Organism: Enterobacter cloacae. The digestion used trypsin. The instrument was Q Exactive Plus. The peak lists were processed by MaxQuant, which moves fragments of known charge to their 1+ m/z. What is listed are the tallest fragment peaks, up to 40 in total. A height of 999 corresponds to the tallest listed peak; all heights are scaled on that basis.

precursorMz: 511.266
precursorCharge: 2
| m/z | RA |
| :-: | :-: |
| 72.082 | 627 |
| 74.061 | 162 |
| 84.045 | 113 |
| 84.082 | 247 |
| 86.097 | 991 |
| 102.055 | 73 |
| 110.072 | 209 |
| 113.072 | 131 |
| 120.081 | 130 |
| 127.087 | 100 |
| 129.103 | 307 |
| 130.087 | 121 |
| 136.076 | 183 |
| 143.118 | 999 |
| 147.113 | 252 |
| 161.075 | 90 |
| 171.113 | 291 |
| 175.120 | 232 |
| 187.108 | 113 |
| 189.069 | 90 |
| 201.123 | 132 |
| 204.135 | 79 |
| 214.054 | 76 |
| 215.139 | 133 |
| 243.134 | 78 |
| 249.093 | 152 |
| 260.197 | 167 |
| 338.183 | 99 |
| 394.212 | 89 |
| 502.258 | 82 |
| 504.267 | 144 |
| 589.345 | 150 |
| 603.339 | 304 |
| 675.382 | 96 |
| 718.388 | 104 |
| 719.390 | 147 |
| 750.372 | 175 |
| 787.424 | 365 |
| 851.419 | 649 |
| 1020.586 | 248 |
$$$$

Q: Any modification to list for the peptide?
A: Yes. Mods: oxidation on M4.

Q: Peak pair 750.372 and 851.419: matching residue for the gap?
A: The step is 101.047; threonine (T) has residue mass 101.048 and matches it.

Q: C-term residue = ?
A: K, that is, lysine.

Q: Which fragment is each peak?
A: 72.08 -> imm V; 74.06 -> imm T; 84.05 -> imm E-H2O; 84.08 -> imm K-NH3; 86.10 -> imm L/I; 102.06 -> imm E; 129.10 -> y_1-H2O; 130.09 -> y_1-NH3; 143.12 -> a_2; 147.11 -> y_1; 171.11 -> b_2; 201.12 -> VT internal; 215.14 -> EL-CO internal; 243.13 -> EL internal; 249.09 -> TM(+15.99) internal; 260.20 -> y_2; 502.26 -> precursor-H2O++; 504.27 -> y_4; 603.34 -> y_5; 750.37 -> y_6; 787.42 -> y_7-CH4SO; 851.42 -> y_7

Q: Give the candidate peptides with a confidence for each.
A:
1. AVTM(+15.99)VDELK (0.99)

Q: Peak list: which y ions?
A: y1, y2, y4, y5, y6 and y7.

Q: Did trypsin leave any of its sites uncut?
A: None present.